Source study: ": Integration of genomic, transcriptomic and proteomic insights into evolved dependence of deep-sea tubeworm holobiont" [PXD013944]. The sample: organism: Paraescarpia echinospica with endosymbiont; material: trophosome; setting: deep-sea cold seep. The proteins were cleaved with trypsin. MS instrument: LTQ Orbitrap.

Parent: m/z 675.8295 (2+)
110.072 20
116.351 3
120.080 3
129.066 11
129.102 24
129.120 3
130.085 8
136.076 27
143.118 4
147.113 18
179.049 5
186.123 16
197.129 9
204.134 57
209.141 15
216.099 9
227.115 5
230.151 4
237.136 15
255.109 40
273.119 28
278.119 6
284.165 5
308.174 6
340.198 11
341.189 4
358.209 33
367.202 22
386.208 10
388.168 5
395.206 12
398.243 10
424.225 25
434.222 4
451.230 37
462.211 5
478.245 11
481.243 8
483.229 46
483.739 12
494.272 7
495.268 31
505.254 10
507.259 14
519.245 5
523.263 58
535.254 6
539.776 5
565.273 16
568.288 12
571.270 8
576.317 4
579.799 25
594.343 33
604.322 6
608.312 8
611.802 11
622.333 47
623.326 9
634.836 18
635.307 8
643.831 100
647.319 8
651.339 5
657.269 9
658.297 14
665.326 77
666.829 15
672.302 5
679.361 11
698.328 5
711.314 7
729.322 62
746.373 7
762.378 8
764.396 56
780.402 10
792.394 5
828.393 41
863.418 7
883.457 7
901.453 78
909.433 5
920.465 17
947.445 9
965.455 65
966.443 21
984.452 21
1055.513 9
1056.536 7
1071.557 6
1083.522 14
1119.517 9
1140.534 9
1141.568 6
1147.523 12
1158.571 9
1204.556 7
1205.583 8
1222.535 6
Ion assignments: y1+ (147.11); y2+ (204.13); y3+ (367.20); y4+ (424.23); y6+ (672.30); y7+ (729.32); y8+ (828.39); y9+ (965.46); y9++ (483.23); y10++ (539.78); y11++ (568.29); y12++ (611.80); y13++ (647.32); b2+ (129.07); b3+ (216.10); b4+ (273.12); b5+ (386.21); b6+ (523.26); b7+ (622.33); b8+ (679.36); b9+ (780.40); b11+ (984.45); b12+ (1147.52); b13+ (1204.56); y1-H2O+ (129.10); y1-NH3+ (130.09); y2-H2O+ (186.12); y5-CH4SO+ (507.26); y7-CH4SO+ (665.33); y7-H2O+ (711.31); y8-CH4SO+ (764.40); y9-CH4SO+ (901.45); y9-H2O+ (947.45); y9-CH4SO++ (451.23); y11-CH4SO+ (1071.56); y12-NH3+ (1205.58); y12-CH4SO++ (579.80); b4-H2O+ (255.11); b6-H2O+ (505.25); b7-H2O+ (604.32); b9-H2O+ (762.38); b10-H2O+ (909.43); b11-CH4SO+ (920.47); b11-H2O+ (966.44); b12-CH4SO+ (1083.52); a5+ (358.21); a6+ (495.27); precursor-CH4SO++ (643.83); precursor-H2O++ (666.83); internal HV-CO (209.14); internal HV (237.14); internal GIH (308.17); internal SGIH (395.21); imm(H) (110.07); imm(Y) (136.08)
Likeliest peptide: GASGIHVGTM[Oxidation]GYGK [secure]
PTMs: oxidation on M10
Error: +3.4 ppm
Share of listed intensity explained: 79%
Termini: one end was not made by the enzyme
Order not fixed by the main ion series: none